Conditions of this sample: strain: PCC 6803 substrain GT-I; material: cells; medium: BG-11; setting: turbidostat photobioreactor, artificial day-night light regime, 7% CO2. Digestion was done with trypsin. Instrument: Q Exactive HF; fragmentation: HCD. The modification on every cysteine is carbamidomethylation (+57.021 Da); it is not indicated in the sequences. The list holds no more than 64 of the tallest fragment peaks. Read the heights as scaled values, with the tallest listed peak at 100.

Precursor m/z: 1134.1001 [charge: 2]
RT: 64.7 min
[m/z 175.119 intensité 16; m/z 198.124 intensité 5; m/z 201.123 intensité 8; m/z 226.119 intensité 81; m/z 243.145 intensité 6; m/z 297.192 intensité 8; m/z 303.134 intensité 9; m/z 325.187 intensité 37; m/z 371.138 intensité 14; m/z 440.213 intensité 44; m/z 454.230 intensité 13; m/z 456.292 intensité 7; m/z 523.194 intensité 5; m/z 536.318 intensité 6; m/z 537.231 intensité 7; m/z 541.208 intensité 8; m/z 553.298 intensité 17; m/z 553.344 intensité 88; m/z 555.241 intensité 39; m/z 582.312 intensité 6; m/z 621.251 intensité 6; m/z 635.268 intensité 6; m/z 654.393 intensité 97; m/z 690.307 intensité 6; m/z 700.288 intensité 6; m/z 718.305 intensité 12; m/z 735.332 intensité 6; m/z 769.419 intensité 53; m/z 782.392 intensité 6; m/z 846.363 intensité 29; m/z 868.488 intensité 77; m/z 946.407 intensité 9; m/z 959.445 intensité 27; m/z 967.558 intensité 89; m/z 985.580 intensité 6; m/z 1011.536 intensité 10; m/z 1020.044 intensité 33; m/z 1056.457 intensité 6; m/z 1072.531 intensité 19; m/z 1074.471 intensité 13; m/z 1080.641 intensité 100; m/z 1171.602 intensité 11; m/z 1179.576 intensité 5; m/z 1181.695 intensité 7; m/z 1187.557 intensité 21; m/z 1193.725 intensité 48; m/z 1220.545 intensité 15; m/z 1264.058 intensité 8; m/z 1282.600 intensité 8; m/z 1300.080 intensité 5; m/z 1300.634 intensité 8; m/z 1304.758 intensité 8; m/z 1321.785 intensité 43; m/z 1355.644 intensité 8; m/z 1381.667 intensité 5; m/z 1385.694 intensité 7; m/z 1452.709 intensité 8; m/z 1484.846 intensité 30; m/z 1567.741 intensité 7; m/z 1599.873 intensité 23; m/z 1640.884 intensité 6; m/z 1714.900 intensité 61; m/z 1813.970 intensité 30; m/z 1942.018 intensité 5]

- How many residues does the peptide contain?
  The peptide is 20 residues long.

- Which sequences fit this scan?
  - DLPQVDDYQIIVVDTPPALR | 99%

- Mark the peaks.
  175.119: y1, 198.124: int. PQ-CO, 201.123: a2, 226.119: int. PQ, 325.187: int. PQV, 440.213: int. PQVD, 454.230: b4, 456.292: y4, 536.318: y5-NH3, 553.298: b5, 553.344: y5, 555.241: int. PQVDD, 654.393: y6, 718.305: int. PQVDDY, 769.419: y7, 868.488: y8, 946.407: b8, 967.558: y9, 1011.536: y18-NH3++, 1020.044: y18++, 1056.457: b9-H2O, 1074.471: b9, 1080.641: y10, 1187.557: b10, 1193.725: y11, 1300.634: b11, 1304.758: y12-NH3, 1321.785: y12, 1484.846: y13, 1599.873: y14, 1714.900: y15, 1813.970: y16, 1942.018: y17

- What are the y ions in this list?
  y1, y4, y5, y6, y7, y8, y9, y10, y11, y12, y13, y14, y15, y16, y17 and y18.

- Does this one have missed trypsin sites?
  No missed sites.